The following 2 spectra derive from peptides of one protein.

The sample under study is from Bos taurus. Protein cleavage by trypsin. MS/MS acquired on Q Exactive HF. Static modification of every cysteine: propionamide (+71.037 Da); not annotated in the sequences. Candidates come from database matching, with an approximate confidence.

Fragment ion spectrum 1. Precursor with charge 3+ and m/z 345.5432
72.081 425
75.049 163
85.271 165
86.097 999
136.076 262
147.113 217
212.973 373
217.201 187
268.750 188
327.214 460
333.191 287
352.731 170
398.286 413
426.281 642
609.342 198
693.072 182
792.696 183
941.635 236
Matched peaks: imm(V) at 72.081; imm(L/I) at 86.097; imm(Y) at 136.076; y1 at 147.113; b3 at 327.214; y2 at 333.191; a4 at 398.286; b4 at 426.281; y4 at 609.342
Rank 1: RLGVLYWK
Confidence in the match: 0.98

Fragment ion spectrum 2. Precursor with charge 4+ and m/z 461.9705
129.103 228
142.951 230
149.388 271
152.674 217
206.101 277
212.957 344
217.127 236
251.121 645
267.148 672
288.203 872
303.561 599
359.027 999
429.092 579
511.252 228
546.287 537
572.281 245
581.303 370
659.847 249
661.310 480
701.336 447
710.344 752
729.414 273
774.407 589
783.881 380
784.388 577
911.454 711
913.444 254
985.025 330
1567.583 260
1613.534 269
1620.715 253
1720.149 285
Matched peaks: a2 at 251.121; y2 at 288.203; y4 at 546.287; y9++ at 581.303; y5 at 661.310; y11-H2O++ at 701.336; y11++ at 710.344; y6 at 774.407; y12++ at 783.881; y12++ M+1 at 784.388; y7 at 911.454
Rank 1: MFFEEHLHLDEEIR
Confidence in the match: 0.99

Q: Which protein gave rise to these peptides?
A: Acireductone dioxygenase (ADI1, Q3ZBL1).

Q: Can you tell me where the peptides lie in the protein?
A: RLGVLYWK (33-40), MFFEEHLHLDEEIR (83-96).

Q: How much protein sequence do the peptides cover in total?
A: Together they cover 22 out of 179 residues (12%).